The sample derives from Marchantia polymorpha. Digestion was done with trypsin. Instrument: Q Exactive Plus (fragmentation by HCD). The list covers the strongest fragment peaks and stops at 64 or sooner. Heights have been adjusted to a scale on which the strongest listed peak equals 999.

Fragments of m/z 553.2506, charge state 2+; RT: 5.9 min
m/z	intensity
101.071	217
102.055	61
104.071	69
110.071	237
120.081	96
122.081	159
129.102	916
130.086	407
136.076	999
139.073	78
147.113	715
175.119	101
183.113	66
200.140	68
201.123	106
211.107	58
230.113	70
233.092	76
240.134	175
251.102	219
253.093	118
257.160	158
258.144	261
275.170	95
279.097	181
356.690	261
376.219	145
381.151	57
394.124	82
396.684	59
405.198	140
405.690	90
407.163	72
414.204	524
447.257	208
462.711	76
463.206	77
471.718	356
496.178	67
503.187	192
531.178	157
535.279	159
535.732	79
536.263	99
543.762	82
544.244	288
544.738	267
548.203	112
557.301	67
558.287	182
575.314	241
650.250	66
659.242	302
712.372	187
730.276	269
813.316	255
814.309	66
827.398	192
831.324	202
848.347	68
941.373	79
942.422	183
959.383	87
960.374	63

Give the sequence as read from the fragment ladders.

The precursor at m/z 553.2506, charge 2+, has a neutral mass of 1104.487 Da.

The y-ion series, read from the C-terminus, with a start of 19.018 (water plus a proton):
y1 147.113: +128.095 = K
y2 275.170: +128.057 = Q
y3 376.219: +101.049 = T
y4 447.257: +71.038 = A
y5 575.314: +128.057 = Q
y6 712.372: +137.058 = H
y7 827.398: +115.026 = D
y8 942.422: +115.024 = D
Final y -> MH+: 163.07 = Y

b ions in order from the N-terminus, measured from a proton (1.007):
b2 279.097: +278.090 = tentatively D + Y, or F + M, or M + M(+15.99), order unknown
b3 394.124: +115.027 = D
b4 531.178: +137.054 = H
b5 659.242: +128.064 = Q
b6 730.276: +71.034 = A
b7 831.324: +101.048 = T
b8 959.383: +128.059 = Q
Step from the last b ion to MH+ less water: 128.10 = K

The peptide comes out as YDDHQATQK, calculated mass 1104.484 Da.

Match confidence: 0.99
Marked peaks:
mz,ion
147.113,y1
275.170,y2
376.219,y3
447.257,y4
575.314,y5
712.372,y6
356.690,y6^2+
827.398,y7
414.204,y7^2+
942.422,y8
471.718,y8^2+
279.097,b2
394.124,b3
531.178,b4
659.242,b5
730.276,b6
831.324,b7
959.383,b8
129.102,y1-H2O
130.086,y1-NH3
257.160,y2-H2O
258.144,y2-NH3
557.301,y5-H2O
558.287,y5-NH3
405.198,y7-H2O^2+
405.690,y7-NH3^2+
462.711,y8-H2O^2+
463.206,y8-NH3^2+
813.316,b7-H2O
407.163,b7-H2O^2+
941.373,b8-H2O
251.102,a2
503.187,a4
544.244,parent-H2O^2+
544.738,parent-NH3^2+
230.113,internal TQ
253.093,internal DH
381.151,internal DHQ
496.178,internal DDHQ
101.071,imm. Q
110.071,imm. H
136.076,imm. Y